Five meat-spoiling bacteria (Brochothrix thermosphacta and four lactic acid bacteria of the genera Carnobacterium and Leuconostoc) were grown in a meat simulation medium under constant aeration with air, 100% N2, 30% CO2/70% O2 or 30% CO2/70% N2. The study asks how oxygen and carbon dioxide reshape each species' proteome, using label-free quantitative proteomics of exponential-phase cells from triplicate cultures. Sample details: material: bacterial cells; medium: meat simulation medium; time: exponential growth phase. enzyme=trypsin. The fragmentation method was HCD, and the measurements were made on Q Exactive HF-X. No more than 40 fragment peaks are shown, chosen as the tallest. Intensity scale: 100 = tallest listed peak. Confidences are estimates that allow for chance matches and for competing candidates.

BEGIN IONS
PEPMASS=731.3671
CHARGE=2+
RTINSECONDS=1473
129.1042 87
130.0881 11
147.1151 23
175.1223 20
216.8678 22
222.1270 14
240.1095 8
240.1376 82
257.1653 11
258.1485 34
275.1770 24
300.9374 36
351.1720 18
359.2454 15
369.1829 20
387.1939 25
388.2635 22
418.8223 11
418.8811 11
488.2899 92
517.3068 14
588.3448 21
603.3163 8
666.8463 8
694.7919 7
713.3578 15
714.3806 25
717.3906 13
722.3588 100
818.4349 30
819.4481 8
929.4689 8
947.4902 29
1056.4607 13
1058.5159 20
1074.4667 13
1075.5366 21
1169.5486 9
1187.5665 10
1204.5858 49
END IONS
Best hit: EKEQETEAEIQK, 0.99
Modified residues: none; Mass error: +13.8 ppm; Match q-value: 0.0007; Observed mass: 1460.720 Da; Order not shown by the fragments: none
Annotation: 722.3588 prec-H2O++, 129.1042 y1-H2O, 240.1376 b2-H2O, 1204.5858 y10, 258.1485 b2, 818.4349 y7, 947.4902 y8, 387.1939 b3, 275.1770 y2, 147.1151 y1, 388.2635 y3, 1075.5366 y9, 588.3448 y5, 369.1829 b3-H2O, 1058.5159 y9-NH3, 517.3068 y4, 717.3906 y6, 1074.4667 b9, 1056.4607 b9-H2O, 130.0881 y1-NH3, 257.1653 y2-H2O, 1187.5665 b10, 1169.5486 b10-H2O, 666.8463 y11++, 929.4689 y8-H2O